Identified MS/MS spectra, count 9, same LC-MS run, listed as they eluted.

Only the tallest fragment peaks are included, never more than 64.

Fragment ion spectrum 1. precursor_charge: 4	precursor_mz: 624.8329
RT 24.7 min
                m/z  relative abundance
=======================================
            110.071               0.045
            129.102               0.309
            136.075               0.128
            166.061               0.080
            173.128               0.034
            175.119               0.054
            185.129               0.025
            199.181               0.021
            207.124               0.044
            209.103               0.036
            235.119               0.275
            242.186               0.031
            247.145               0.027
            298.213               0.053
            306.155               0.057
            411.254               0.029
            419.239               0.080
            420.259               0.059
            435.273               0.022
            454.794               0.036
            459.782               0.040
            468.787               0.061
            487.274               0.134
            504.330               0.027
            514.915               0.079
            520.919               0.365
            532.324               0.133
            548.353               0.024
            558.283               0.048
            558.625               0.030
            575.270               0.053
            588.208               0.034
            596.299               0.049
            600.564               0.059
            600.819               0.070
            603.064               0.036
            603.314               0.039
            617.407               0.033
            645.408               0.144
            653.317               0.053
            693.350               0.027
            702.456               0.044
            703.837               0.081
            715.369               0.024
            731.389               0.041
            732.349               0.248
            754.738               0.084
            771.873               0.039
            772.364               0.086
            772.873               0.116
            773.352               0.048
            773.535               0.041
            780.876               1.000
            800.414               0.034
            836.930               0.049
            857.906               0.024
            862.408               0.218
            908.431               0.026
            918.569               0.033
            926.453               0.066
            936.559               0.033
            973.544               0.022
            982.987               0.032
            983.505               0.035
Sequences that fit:
#1 PHALLLKYPGTNCDVETERALR 0.99
Formula: C109H178N32O33S
Theoretical neutral mass: 2495.2955 Da
Source protein: Phosphoribosylformylglycinamidine synthase (Amuc_0535, B2UP03)
Species: Akkermansia muciniphila
What each peak is: {"175.119": "y1", "973.544": "y8", "487.274": "y8(2+)", "596.299": "y10(2+)", "653.317": "y11(2+)", "703.837": "y12(2+)", "732.349": "y13(2+)", "780.876": "y14(2+)", "520.919": "y14(3+)", "862.408": "y15(2+)", "575.270": "y15(3+)", "926.453": "y16(2+)", "982.987": "y17(2+)", "754.738": "y20(3+)", "800.414": "y21(3+)", "600.564": "y21(4+)", "235.119": "b2", "306.155": "b3", "419.239": "b4", "532.324": "b5", "645.408": "b6", "936.559": "b8", "468.787": "b8(2+)", "771.873": "y14-H2O(2+)", "772.364": "y14-NH3(2+)", "459.782": "b8-H2O(2+)", "207.124": "a2", "504.330": "a5", "185.129": "internal AL", "209.103": "internal HA", "242.186": "internal LK", "298.213": "internal ALL", "435.273": "internal HALL", "588.208": "internal PGTNCD", "110.071": "Imm-H", "136.075": "Imm-Y", "600.819": "y21(4+)+i", "772.873": "y14-NH3(2+)+i"}

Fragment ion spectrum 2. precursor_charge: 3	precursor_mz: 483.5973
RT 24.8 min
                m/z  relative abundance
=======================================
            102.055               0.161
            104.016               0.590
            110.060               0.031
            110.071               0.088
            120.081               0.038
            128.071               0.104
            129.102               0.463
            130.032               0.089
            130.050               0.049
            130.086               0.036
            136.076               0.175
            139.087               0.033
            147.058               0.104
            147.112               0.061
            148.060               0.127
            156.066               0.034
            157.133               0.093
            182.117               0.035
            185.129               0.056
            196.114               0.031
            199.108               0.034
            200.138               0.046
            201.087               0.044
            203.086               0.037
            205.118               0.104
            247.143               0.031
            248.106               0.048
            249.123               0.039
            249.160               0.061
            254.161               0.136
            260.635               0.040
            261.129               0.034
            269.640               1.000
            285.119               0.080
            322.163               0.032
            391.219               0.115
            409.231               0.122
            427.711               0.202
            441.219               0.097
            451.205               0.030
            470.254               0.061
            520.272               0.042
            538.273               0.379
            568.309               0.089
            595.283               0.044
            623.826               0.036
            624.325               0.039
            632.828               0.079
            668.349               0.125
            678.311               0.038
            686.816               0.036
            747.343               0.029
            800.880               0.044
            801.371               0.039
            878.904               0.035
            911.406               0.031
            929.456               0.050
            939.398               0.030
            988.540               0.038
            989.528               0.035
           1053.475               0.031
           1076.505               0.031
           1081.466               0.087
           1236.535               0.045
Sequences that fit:
#1 LAEFEESRNLLK 0.90
Formula: C64H105N17O21
Theoretical neutral mass: 1447.7671 Da
Source protein: Signal peptidase I (Amuc_1465, B2UL14)
Species: Akkermansia muciniphila
What each peak is: {"147.112": "y1", "988.540": "y8", "568.309": "y9(2+)", "632.828": "y10(2+)", "668.349": "y11(2+)", "185.129": "b2", "1076.505": "b9", "129.102": "y1-H2O", "130.086": "y1-NH3", "623.826": "y10-H2O(2+)", "624.325": "y10-NH3(2+)", "157.133": "a2", "102.055": "Imm-E", "120.081": "Imm-F"}

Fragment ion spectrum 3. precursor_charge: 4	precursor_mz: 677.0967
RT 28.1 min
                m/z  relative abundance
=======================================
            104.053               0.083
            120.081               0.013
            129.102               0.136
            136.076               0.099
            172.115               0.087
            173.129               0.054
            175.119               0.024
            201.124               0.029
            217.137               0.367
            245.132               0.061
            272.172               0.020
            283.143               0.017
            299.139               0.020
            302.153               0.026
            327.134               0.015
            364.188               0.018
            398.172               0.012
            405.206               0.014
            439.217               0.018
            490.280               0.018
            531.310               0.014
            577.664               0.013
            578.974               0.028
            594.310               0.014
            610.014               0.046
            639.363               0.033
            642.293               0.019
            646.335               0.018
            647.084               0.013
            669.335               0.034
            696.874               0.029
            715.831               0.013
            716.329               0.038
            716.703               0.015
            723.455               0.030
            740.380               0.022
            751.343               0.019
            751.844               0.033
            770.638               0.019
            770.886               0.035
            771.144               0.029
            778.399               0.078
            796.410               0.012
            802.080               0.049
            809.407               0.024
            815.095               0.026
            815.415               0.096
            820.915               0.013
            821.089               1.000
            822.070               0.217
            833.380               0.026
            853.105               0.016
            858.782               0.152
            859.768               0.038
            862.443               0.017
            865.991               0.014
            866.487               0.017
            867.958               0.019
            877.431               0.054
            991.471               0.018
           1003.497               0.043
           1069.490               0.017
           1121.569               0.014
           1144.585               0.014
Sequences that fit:
#1 MIGANANAIDRGEDRNLFKEAMLR 0.90
Formula: C113H189N37O36S2
Theoretical neutral mass: 2704.3537 Da
Source protein: Carbamoyl phosphate synthase large chain (carB, B2URJ1)
Species: Akkermansia muciniphila
What each peak is: {"175.119": "y1", "490.280": "y4", "639.363": "y10(2+)", "696.874": "y11(2+)", "867.958": "y14(2+)", "578.974": "y14(3+)", "716.703": "y18(3+)", "740.380": "y19(3+)", "778.399": "y20(3+)", "802.080": "y21(3+)", "821.089": "y22(3+)", "858.782": "y23(3+)", "245.132": "b2", "302.153": "b3", "217.137": "a2", "104.053": "Imm-M", "120.081": "Imm-F"}
Looks chimeric with: SLYYAFYENPGEHNAPR [z=3] - b2 201.124, y2 272.172, b3 364.188, y5 594.310, y8 877.431, y9 991.471

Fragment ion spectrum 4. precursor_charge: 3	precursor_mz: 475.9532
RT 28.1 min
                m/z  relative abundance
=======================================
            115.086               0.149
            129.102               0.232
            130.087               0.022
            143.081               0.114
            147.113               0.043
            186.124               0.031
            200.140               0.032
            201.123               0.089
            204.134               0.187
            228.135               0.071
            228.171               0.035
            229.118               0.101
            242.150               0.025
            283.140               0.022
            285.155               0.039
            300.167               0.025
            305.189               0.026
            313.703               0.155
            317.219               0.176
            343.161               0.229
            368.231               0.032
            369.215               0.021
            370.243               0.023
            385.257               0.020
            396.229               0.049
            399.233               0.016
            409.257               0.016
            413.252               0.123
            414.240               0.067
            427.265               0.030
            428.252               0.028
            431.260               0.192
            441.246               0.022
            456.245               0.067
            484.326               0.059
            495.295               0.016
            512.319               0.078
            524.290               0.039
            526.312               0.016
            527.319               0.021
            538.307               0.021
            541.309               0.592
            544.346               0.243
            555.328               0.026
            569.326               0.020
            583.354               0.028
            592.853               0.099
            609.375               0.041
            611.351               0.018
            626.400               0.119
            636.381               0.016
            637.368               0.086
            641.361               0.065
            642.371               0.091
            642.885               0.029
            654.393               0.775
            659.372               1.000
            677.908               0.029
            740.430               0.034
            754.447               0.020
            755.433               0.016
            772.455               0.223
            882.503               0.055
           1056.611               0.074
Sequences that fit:
#1 AAVKGNILDLNLGK 0.99
Formula: C63H112N18O19
Theoretical neutral mass: 1424.8351 Da
Source protein: Large ribosomal subunit protein uL6 (rplF, B2UQM5)
Species: Akkermansia muciniphila
What each peak is: {"147.113": "y1", "204.134": "y2", "317.219": "y3", "431.260": "y4", "544.346": "y5", "659.372": "y6", "772.455": "y7", "1056.611": "y10", "592.853": "y11(2+)", "677.908": "y13(2+)", "143.081": "b2", "242.150": "b3", "370.243": "b4", "427.265": "b5", "541.309": "b6", "654.393": "b7", "882.503": "b9", "129.102": "y1-H2O", "130.087": "y1-NH3", "186.124": "y2-H2O", "413.252": "y4-H2O", "527.319": "y5-NH3", "641.361": "y6-H2O", "754.447": "y7-H2O", "755.433": "y7-NH3", "409.257": "b5-H2O", "636.381": "b7-H2O", "637.368": "b7-NH3", "115.086": "a2", "626.400": "a7", "200.140": "internal NI-CO", "201.123": "internal LD-CO", "228.135": "internal NI", "228.171": "internal VK", "229.118": "internal LD", "285.155": "internal GNI", "300.167": "internal KGN", "343.161": "internal DLN", "399.233": "internal VKGN", "456.245": "internal NILD"}

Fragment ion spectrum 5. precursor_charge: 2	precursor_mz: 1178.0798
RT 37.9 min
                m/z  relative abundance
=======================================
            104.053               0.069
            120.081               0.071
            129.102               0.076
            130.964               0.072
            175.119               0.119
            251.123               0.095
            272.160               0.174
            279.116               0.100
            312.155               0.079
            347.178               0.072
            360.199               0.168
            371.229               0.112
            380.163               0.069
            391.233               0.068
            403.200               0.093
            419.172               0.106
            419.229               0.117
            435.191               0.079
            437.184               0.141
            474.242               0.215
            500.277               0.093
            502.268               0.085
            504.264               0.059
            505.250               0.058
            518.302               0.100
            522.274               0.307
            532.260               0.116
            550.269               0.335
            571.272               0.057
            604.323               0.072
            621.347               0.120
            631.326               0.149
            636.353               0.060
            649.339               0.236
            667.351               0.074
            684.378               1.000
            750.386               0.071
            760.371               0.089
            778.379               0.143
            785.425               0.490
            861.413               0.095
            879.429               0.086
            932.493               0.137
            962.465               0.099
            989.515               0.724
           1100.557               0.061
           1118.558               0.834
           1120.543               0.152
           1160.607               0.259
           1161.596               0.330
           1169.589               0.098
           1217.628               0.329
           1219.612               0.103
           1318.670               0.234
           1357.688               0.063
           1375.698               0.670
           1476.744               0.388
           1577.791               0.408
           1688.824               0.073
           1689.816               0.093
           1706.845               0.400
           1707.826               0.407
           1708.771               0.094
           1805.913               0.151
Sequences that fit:
#1 MFTGLVETTGTVEGFTPINGGAR 0.90
Formula: C103H163N27O34S
Theoretical neutral mass: 2354.1576 Da
Source protein: Riboflavin synthase (Amuc_1618, B2ULZ4)
Species: Akkermansia muciniphila
What each peak is: {"175.119": "y1", "360.199": "y4", "474.242": "y5", "684.378": "y7", "785.425": "y8", "932.493": "y9", "989.515": "y10", "1118.558": "y11", "1217.628": "y12", "1318.670": "y13", "1375.698": "y14", "1476.744": "y15", "1577.791": "y16", "1706.845": "y17", "1805.913": "y18", "279.116": "b2", "380.163": "b3", "437.184": "b4", "550.269": "b5", "649.339": "b6", "778.379": "b7", "879.429": "b8", "667.351": "y7-NH3", "1100.557": "y11-H2O", "1357.688": "y14-H2O", "1688.824": "y17-H2O", "1689.816": "y17-NH3", "419.172": "b4-H2O", "532.260": "b5-H2O", "631.326": "b6-H2O", "760.371": "b7-H2O", "861.413": "b8-H2O", "962.465": "b9-H2O", "1120.543": "b11-H2O", "1219.612": "b12-H2O", "251.123": "a2", "522.274": "a5", "621.347": "a6", "750.386": "a7", "272.160": "internal TGL", "371.229": "internal TGLV", "403.200": "internal GFTP", "419.229": "internal FTGL", "435.191": "internal EGFT", "104.053": "Imm-M", "120.081": "Imm-F"}

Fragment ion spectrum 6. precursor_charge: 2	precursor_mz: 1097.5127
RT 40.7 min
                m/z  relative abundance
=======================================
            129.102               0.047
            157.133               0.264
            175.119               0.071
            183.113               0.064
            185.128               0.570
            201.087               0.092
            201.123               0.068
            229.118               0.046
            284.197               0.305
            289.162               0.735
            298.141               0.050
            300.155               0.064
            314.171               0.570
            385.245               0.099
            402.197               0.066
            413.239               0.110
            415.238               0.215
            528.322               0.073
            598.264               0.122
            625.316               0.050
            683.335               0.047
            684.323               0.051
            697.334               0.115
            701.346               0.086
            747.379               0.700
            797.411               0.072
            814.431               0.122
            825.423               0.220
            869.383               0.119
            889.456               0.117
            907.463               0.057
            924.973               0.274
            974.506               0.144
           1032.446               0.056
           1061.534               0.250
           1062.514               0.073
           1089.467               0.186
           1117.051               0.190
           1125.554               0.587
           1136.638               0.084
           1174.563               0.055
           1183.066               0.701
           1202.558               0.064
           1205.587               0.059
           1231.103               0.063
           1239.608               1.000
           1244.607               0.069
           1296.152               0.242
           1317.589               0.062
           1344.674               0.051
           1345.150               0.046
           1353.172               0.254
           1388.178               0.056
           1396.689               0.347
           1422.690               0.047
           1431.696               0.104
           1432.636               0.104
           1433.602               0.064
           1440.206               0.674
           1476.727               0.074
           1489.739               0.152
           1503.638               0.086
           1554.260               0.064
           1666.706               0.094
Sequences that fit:
#1 AIVMIYADDLGYGDVGCYGAK 0.99
Formula: C98H148N22O31S2
Theoretical neutral mass: 2193.0122 Da
Source protein: Sulfatase (Amuc_0121, B2ULS2)
Species: Akkermansia muciniphila
What each peak is: {"598.264": "y6", "697.334": "y7", "869.383": "y9", "1032.446": "y10", "1089.467": "y11", "1202.558": "y12", "1317.589": "y13", "1503.638": "y15", "1666.706": "y16", "185.128": "b2", "284.197": "b3", "415.238": "b4", "528.322": "b5", "129.102": "y1-H2O", "201.123": "y2-NH3", "157.133": "a2"}

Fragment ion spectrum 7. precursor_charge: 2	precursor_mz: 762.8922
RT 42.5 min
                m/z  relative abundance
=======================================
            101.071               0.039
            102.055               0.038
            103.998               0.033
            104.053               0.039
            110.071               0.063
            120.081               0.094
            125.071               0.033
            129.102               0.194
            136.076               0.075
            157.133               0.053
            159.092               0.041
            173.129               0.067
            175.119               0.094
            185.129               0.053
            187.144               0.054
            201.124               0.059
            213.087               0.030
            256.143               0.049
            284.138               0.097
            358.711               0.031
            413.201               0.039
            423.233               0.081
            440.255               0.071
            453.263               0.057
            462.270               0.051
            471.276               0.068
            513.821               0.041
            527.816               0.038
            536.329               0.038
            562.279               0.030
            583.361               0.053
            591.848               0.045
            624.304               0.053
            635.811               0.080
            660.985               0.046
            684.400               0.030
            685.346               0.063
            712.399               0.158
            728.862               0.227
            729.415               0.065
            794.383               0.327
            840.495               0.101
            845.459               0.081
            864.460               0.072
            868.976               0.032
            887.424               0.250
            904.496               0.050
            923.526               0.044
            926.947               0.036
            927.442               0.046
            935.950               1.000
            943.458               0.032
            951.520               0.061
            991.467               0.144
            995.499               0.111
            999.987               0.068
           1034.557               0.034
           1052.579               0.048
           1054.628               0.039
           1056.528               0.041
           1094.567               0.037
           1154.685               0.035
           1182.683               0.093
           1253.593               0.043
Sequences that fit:
#1 SLETVMGDFAIVSR 0.90
Formula: C66H109N17O22S
Theoretical neutral mass: 1523.7654 Da
Source protein: Phosphoribosylformylglycinamidine synthase subunit PurL (purL, B2UP02)
Species: Akkermansia muciniphila
What each peak is: {"175.119": "y1", "864.460": "y8", "995.499": "y9", "1094.567": "y10", "201.124": "b2", "413.201": "b4-H2O", "173.129": "a2", "102.055": "Imm-E", "104.053": "Imm-M", "120.081": "Imm-F"}

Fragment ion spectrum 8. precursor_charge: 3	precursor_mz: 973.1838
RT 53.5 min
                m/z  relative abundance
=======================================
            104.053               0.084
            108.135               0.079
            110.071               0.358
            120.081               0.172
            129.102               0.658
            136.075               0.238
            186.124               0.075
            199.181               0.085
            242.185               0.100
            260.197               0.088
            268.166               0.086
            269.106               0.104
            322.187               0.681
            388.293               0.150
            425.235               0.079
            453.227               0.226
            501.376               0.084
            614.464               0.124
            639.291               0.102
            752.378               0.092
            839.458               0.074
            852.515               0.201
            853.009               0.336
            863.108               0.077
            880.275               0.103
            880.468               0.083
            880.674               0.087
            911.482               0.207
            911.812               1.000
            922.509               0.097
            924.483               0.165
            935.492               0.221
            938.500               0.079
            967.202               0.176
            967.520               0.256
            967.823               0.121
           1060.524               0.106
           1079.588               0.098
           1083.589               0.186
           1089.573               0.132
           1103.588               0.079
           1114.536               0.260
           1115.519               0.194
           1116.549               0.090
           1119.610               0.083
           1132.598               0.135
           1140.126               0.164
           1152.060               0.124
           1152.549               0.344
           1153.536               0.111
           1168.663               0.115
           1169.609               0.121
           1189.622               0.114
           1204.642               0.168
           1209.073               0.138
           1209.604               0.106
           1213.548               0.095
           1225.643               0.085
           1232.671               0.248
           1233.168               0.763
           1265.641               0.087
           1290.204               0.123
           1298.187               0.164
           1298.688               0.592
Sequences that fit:
#1 IAHMGELTMDDMRSITSSIVDILKLK 0.90
Formula: C125H217N33O40S3
Theoretical neutral mass: 2916.5123 Da
What each peak is: {"260.197": "y2", "388.293": "y3", "501.376": "y4", "614.464": "y5", "852.515": "y15(2+)", "967.520": "y17(2+)", "1083.589": "y19(2+)", "1140.126": "y20(2+)", "1204.642": "y21(2+)", "1233.168": "y22(2+)", "1298.688": "y23(2+)", "911.812": "y24(3+)", "935.492": "y25(3+)", "322.187": "b3", "453.227": "b4", "639.291": "b6", "752.378": "b7", "1152.549": "b21(2+)", "1209.073": "b22(2+)", "1265.641": "b23(2+)", "129.102": "y1-H2O", "242.185": "y2-H2O", "425.235": "a4", "269.106": "internal HM", "104.053": "Imm-M", "110.071": "Imm-H"}

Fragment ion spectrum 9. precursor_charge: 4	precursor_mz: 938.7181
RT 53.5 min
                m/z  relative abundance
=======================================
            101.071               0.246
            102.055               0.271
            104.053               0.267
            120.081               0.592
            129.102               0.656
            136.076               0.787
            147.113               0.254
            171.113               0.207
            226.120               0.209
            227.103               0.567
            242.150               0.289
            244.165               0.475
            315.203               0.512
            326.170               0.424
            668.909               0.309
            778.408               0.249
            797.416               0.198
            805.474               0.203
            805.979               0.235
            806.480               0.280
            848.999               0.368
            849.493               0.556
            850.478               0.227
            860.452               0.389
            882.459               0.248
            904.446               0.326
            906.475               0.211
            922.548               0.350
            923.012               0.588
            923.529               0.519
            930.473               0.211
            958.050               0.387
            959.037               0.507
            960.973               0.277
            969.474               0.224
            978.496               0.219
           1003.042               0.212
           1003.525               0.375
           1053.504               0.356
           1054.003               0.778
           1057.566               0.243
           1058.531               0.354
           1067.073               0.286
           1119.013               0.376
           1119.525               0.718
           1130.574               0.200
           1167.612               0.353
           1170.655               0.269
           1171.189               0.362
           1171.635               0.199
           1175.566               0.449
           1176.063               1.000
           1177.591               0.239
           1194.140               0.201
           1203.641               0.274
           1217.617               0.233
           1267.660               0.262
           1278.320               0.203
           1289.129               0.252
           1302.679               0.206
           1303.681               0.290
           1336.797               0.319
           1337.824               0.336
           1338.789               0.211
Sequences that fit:
#1 LQSGEMGVKGALQAAIDESSINSTFDELSDMVIAPK 0.90
Formula: C160H263N41O58S2
Theoretical neutral mass: 3750.8332 Da
What each peak is: {"147.113": "y1", "244.165": "y2", "315.203": "y3", "860.452": "y8", "1217.617": "y11", "242.150": "b2", "930.473": "b9", "1058.531": "b11", "129.102": "y1-H2O", "101.071": "Imm-Q", "102.055": "Imm-E", "104.053": "Imm-M", "120.081": "Imm-F"}

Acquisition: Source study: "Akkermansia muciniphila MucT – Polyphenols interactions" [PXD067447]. Sample origin: Akkermansia muciniphila ATCC BAA-835. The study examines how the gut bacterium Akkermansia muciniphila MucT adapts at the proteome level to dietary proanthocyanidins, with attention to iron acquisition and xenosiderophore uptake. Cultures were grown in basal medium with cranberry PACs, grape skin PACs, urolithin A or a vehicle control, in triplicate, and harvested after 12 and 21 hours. The protease here was trypsin. Fragmentation: HCD; instrument: Orbitrap Exploris 480.